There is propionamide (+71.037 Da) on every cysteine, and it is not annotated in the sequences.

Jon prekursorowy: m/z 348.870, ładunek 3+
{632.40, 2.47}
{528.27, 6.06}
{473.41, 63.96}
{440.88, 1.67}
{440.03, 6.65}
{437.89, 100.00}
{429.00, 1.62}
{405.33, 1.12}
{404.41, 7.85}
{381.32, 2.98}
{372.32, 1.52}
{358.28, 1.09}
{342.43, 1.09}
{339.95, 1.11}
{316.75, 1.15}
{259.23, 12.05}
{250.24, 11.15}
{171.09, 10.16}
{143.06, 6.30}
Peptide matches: {"VALEDEKIK": "99%"}
Formula: C46H81N11O16 | Monoisotopic mass: 1043.5863 Da | Backbone bonds with an ion: 5 of 8 | Protein match: Leucine--tRNA ligase (leuS, Q182K8) | Residues: 774-782 | Organism: Clostridioides difficile
Peak identities: [(143.06, "a2"), (171.09, "b2"), (250.24, "y4-H2O 2+"), (259.23, "y4 2+"), (381.32, "y6 2+"), (437.89, "y7 2+"), (473.41, "y8 2+"), (528.27, "b5"), (632.40, "y5")]

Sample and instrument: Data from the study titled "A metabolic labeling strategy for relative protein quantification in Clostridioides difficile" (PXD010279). The analysed material came from Clostridioides difficile 630. Conditions of this sample: strain: 630Δerm; material: cells; extract: cytosolic protein fraction; medium: brain heart infusion (BHI) complex medium; time: late exponential phase; internal standard: 15N-labelled cells grown on 15N-CDCM. Protein cleavage by trypsin. Which instrument and fragmentation? LTQ Orbitrap Velos and CID. MS2 resolution: low (0.5 m/z tolerance).